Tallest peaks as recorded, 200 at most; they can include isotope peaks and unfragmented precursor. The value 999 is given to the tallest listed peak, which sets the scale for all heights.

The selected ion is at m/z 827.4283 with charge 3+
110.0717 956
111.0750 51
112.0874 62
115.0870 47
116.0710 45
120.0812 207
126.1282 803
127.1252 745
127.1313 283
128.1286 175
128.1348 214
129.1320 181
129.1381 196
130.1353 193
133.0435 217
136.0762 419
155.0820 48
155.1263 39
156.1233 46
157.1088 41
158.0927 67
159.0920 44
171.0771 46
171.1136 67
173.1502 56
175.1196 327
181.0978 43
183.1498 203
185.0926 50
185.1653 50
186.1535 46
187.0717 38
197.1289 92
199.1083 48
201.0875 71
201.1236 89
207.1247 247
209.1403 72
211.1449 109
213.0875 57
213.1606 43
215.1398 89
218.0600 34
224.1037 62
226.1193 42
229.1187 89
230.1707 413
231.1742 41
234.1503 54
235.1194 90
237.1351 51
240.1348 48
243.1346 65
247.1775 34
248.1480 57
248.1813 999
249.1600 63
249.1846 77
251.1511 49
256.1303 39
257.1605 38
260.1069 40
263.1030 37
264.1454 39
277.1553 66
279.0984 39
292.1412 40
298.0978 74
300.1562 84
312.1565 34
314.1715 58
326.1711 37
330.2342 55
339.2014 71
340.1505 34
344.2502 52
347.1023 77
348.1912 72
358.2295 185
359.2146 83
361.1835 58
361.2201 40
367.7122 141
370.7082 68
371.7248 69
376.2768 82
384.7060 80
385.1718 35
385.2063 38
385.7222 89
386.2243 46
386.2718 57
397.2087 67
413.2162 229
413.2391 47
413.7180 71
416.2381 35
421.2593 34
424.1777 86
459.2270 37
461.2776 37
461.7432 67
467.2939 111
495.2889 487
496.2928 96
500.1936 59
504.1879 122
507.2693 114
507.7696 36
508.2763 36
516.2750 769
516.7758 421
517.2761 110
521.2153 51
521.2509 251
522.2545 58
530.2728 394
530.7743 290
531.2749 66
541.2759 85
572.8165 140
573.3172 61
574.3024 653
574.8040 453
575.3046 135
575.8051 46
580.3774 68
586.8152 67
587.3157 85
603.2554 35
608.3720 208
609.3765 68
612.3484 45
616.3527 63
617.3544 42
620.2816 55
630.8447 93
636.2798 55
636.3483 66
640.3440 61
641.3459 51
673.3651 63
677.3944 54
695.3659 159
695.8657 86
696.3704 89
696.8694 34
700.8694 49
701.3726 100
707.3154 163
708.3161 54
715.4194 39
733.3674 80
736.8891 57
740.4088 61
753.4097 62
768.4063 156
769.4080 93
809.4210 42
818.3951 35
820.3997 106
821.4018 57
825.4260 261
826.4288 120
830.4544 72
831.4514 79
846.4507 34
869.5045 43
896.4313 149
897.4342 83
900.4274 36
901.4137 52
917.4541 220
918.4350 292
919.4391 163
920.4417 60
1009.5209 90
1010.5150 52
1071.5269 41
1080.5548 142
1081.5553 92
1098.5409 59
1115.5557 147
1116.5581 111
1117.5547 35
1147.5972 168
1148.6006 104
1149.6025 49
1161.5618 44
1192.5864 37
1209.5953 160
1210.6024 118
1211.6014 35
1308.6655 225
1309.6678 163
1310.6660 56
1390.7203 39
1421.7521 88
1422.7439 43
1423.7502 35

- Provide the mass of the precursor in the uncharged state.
  2479.263 Da, the result of (m/z minus 1.00728) times 3.

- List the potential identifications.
  1) [+229.1629]-QHLC[+57.0215]GPHLVEALYLVC[+57.0215]GER, 0.99

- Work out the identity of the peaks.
  110.0717 → imm H
111.0750 → imm H+i
112.0874 → imm R-NH3
126.1282 → tag reporter
127.1252 → tag reporter
127.1313 → tag reporter
128.1286 → tag reporter
128.1348 → tag reporter
129.1320 → tag reporter
129.1381 → tag reporter
130.1353 → tag reporter
133.0435 → imm C(cam)
136.0762 → imm Y
157.1088 → y1-H2O
158.0927 → y1-NH3
175.1196 → y1
181.0978 → y3²⁺
230.1707 → intact tag
231.1742 → intact tag+i
248.1480 → b2²⁺
292.1412 → internal-GPH
300.1562 → internal-VEA
314.1715 → internal-EAL
330.2342 → a1
347.1023 → internal-C[+57.0215]GE
348.1912 → internal-ALY
358.2295 → b1
361.1835 → y3
384.7060 → b4²⁺
385.2063 → b4²⁺+i
413.2162 → b5²⁺
413.2391 → internal-LVEA
413.7180 → b5²⁺+i
461.2776 → internal-ALYL
461.7432 → b6²⁺
467.2939 → a2
495.2889 → b2
496.2928 → b2+i
504.1879 → y4-NH3
521.2153 → y4
530.2728 → b7²⁺
530.7743 → b7²⁺+i
531.2749 → b7²⁺+2i
580.3774 → a3
586.8152 → b8²⁺
587.3157 → b8²⁺+i
603.2554 → y5-NH3
608.3720 → b3
609.3765 → b3+i
620.2816 → y5
636.3483 → b9²⁺
700.8694 → b10²⁺
733.3674 → y6
740.4088 → a4
768.4063 → b4
769.4080 → b4+i
825.4260 → b5
826.4288 → b5+i
896.4313 → y7
897.4342 → y7+i
1009.5209 → y8
1010.5150 → y8+i
1080.5548 → y9
1081.5553 → y9+i
1209.5953 → y10
1210.6024 → y10+i
1211.6014 → y10+2i
1308.6655 → y11
1309.6678 → y11+i
1310.6660 → y11+2i
1421.7521 → y12
1422.7439 → y12+i
1423.7502 → y12+2i

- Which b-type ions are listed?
  b1, b2, b3, b4, b5, b6, b7, b8, b9 and b10.

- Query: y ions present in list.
  y1, y3, y4, y5, y6, y7, y8, y9, y10, y11 and y12.